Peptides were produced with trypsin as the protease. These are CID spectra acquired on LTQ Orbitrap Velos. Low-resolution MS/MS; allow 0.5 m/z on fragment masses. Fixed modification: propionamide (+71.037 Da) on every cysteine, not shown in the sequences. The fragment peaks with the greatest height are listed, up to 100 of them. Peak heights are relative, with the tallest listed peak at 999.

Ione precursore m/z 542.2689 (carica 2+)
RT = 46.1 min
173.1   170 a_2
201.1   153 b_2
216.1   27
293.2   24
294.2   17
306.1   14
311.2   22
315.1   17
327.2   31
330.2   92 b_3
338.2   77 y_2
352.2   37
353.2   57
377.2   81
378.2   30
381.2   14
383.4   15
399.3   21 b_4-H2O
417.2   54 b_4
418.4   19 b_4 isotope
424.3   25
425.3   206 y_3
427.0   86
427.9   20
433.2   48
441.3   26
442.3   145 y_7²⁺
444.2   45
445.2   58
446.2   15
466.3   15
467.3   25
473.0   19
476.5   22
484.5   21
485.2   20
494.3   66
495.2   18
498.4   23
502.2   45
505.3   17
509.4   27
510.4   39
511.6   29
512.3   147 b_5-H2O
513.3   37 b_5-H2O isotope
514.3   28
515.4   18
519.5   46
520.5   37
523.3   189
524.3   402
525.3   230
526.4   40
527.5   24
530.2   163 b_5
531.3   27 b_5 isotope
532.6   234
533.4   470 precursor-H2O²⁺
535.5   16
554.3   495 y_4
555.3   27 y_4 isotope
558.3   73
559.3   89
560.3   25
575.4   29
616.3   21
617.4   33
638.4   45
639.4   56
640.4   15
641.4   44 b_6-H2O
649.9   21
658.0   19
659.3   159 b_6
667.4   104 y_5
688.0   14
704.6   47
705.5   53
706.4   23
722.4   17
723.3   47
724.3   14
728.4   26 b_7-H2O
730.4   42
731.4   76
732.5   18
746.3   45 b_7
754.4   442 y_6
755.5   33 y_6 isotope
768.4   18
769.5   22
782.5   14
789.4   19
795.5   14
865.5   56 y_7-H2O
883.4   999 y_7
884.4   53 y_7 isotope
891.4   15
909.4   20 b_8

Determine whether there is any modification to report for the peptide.
Negative.

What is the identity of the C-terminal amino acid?
Arginine, i.e. R.

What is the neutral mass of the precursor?
1082.523 Da; that is (m/z − 1.00728) times 2.

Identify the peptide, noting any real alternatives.
SIESLESYR (prob. 99%)